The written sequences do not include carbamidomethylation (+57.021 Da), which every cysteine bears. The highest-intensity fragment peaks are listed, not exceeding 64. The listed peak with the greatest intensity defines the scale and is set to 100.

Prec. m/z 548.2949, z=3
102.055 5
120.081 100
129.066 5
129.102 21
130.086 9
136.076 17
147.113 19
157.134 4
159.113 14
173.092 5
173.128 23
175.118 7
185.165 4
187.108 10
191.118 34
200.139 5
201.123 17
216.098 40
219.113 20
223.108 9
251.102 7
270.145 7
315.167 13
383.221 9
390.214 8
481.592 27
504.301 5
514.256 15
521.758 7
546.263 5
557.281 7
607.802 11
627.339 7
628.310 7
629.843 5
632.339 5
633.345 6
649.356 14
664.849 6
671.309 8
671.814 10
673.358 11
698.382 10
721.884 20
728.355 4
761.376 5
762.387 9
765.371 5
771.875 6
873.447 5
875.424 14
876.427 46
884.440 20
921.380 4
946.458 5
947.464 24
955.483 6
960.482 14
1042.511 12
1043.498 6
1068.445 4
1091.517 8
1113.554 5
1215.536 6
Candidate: LSPSLNKEEQAWLK
How sure: 0.90
Elemental formula: C74H119N19O23
Calculated monoisotopic mass: 1641.8726 Da
Precursor mass error: -5.9 ppm
Bonds covered: 4 of 13
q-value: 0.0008
Observed mass: 1641.863 Da
Residues whose order the peaks leave open: L1-S2, L5-L13
Peak assignments: 102.055 (Imm-E), 129.102 (y1-H2O+), 130.086 (y1-NH3+), 147.113 (y1+), 173.128 (a2+), 201.123 (b2+), 481.592 (y12+++), 629.843 (y10++), 664.849 (y11-NH3++), 673.358 (y11++), 721.884 (y12++)
Looks chimeric with: TNVLTASAGEAIMAHR (3+, m/z 547.95): 175.118 (y1+), 216.098 (b2+), 315.167 (b3+), 514.256 (y4+), 627.339 (y5+), 884.440 (y8+), 955.483 (y9+), 1042.511 (y10+)

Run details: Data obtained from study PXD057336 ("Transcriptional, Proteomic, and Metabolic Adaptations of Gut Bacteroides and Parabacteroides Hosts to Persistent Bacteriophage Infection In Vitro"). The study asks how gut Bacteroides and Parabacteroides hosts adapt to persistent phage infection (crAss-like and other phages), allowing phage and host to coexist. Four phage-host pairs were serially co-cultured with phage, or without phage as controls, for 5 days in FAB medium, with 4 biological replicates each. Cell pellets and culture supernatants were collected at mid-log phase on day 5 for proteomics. Cleaved with trypsin. Instrument = Orbitrap Exploris 480; fragmentation = HCD.